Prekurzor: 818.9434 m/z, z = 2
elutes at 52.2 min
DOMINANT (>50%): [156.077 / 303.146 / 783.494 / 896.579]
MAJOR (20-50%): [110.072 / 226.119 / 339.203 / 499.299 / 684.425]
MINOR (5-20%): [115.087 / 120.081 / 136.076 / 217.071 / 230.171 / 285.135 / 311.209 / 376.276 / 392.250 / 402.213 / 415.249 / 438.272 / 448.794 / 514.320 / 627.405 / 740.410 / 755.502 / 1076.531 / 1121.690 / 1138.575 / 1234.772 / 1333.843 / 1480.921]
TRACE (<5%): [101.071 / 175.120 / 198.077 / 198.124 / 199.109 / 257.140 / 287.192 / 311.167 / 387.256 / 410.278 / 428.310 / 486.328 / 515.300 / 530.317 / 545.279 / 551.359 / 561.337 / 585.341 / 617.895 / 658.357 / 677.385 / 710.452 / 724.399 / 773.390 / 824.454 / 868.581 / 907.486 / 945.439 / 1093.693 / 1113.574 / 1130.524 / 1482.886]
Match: [+229.1629]-SLMYWLDPNLR, 0.45; something else, 0.55
Peaks accounted for:
mz,ion
136.076,immonium Y
175.120,y(1)
230.171,whole tag
499.299,y(4)
561.337,b(3)
724.399,b(4)
1076.531,y(8)
1138.575,b(7)

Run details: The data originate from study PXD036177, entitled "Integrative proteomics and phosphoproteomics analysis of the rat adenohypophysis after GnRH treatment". The origin of the sample is Rattus norvegicus. The sample: material: adenohypophysis; multiplexed conditions: negative control and GnRH (gonadorelin) treated. Digestion of the proteins employed trypsin. Acquisition details: instrument Q Exactive HF, fragmentation HCD.